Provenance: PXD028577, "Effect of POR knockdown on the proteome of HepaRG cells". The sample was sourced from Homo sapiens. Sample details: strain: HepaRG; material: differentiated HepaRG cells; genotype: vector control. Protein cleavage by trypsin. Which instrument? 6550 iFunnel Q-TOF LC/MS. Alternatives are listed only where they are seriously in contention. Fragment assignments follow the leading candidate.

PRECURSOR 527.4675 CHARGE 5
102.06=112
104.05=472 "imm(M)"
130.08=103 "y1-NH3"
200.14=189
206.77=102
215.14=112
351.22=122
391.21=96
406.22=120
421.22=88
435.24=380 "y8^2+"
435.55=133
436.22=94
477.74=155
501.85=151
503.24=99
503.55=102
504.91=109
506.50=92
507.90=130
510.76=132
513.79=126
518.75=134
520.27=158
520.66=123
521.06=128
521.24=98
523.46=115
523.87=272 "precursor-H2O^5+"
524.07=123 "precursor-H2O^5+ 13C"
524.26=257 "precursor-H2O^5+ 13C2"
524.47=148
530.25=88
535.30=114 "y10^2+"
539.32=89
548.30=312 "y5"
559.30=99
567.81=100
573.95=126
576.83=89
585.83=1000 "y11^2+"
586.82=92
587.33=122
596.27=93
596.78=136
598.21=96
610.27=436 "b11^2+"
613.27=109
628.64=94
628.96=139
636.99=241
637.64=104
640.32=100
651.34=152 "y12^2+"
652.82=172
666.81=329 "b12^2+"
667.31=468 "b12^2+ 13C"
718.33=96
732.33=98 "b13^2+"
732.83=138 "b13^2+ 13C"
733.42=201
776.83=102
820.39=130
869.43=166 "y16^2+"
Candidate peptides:
- VIHDNFGIVEGLMTTVHAITATQK, carrying a calcium ion in place of two protons (+37.947 Da) at an undetermined site | uncertain, 40%
Observed mass: 2632.301 Da